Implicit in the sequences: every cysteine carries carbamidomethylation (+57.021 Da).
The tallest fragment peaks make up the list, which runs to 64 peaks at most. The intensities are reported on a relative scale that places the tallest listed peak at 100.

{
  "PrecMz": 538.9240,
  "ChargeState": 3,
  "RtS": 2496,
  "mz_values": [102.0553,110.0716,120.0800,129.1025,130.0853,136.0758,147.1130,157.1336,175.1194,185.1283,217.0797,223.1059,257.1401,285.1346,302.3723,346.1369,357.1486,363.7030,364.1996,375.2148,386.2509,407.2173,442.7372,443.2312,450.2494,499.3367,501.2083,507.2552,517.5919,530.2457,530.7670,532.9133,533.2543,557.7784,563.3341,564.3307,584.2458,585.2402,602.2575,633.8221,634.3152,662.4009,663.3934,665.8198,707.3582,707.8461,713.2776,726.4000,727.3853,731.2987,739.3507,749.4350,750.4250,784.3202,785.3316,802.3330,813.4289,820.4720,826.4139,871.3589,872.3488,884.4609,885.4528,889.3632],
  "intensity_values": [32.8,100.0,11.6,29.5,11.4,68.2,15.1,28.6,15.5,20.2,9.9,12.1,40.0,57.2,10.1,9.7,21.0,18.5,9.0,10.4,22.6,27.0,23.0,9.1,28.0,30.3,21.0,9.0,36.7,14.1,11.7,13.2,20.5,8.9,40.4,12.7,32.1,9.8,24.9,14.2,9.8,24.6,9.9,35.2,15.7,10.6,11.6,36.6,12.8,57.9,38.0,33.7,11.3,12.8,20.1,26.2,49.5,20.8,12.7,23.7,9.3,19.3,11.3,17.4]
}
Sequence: HFSETEASYIM[Oxidation]RK (99%)
Mods: oxidation on M11 | Formula: C70H107N19O23S | Theoretical neutral mass: 1613.7508 Da | Share of listed intensity explained: 79% | From protein: Ribosomal protein S6 kinase alpha-5 (RPS6KA5, O75582) | Protein positions: 515-527 | Protein's organism: Homo sapiens | Precursor neutral mass: 1613.750 Da
What each peak is:
147.1130	y1
450.2494	y3
563.3341	y4
726.4000	y5
363.7030	y5++
813.4289	y6
407.2173	y6++
884.4609	y7
442.7372	y7++
507.2552	y8++
557.7784	y9++
665.8198	y11++
739.3507	y12++
285.1346	b2
501.2083	b4
602.2575	b5
731.2987	b6
802.3330	b7
889.3632	b8
129.1025	y1-H2O
130.0853	y1-NH3
386.2509	y3-CH4SO
499.3367	y4-CH4SO
662.4009	y5-CH4SO
749.4350	y6-CH4SO
820.4720	y7-CH4SO
633.8221	y11-CH4SO++
707.3582	y12-CH4SO++
584.2458	b5-H2O
357.1486	b6-H2O++
784.3202	b7-H2O
871.3589	b8-H2O
257.1401	a2
517.5919	precursor-CH4SO+++
533.2543	precursor-NH3+++
217.0797	internal SE
102.0553	E immonium
110.0716	H immonium
120.0800	F immonium
136.0758	Y immonium

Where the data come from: The sample was obtained from Homo sapiens. Sample conditions: material: cultured breast cancer cells. Digestion of the proteins employed trypsin. Ions fragmented via HCD.